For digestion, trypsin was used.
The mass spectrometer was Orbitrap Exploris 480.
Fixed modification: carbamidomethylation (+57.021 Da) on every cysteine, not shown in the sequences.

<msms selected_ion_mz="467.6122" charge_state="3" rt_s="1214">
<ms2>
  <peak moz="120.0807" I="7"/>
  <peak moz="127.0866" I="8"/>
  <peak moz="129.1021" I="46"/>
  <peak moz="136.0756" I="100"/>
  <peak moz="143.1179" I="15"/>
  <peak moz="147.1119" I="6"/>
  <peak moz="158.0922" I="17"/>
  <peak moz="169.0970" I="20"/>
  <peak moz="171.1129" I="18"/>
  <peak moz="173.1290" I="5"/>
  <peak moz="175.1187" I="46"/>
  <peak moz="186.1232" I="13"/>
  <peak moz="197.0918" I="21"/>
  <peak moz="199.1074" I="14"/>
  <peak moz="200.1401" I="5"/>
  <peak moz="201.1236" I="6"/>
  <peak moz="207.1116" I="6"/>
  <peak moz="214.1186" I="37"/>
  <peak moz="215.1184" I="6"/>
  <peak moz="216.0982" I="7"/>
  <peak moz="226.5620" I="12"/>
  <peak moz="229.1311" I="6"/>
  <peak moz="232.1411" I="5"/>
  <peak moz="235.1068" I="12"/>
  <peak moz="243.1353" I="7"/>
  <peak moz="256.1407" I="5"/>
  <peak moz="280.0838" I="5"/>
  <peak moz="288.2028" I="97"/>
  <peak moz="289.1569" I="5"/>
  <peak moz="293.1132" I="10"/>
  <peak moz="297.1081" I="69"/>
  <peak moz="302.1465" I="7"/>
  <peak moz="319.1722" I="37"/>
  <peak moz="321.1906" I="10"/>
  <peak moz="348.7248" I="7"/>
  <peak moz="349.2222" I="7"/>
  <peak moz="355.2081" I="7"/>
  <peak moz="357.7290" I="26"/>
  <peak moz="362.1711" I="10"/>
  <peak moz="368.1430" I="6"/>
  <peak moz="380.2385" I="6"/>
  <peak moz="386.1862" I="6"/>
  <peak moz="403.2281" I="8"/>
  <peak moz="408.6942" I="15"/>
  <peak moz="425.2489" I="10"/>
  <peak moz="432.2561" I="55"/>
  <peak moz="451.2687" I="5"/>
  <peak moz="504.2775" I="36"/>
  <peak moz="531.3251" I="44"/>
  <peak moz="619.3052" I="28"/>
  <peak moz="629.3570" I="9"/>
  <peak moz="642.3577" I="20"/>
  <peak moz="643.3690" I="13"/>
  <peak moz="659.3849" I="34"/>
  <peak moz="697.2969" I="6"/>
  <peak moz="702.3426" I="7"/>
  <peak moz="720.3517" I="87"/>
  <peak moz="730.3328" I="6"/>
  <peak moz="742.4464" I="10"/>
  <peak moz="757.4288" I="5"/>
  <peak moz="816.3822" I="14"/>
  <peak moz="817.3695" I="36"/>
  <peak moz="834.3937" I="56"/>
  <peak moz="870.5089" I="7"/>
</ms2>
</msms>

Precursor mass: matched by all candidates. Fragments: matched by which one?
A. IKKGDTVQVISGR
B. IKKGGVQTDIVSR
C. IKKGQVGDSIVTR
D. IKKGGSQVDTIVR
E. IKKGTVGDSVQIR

A, that is, IKKGDTVQVISGR. In terms of matched b and y ions, the counts are 8 for A, 1 for B, 1 for C, 1 for D and 2 for E.

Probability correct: 0.98
Labelled peaks:
* 158.0922 = y1-17
* 175.1187 = y1
* 232.1411 = y2
* 302.1465 = y3-17
* 319.1722 = y3
* 321.1906 = y6-18^2
* 432.2561 = y4
* 531.3251 = y5
* 642.3577 = y6-17
* 659.3849 = y6
* 742.4464 = b7
* 870.5089 = b8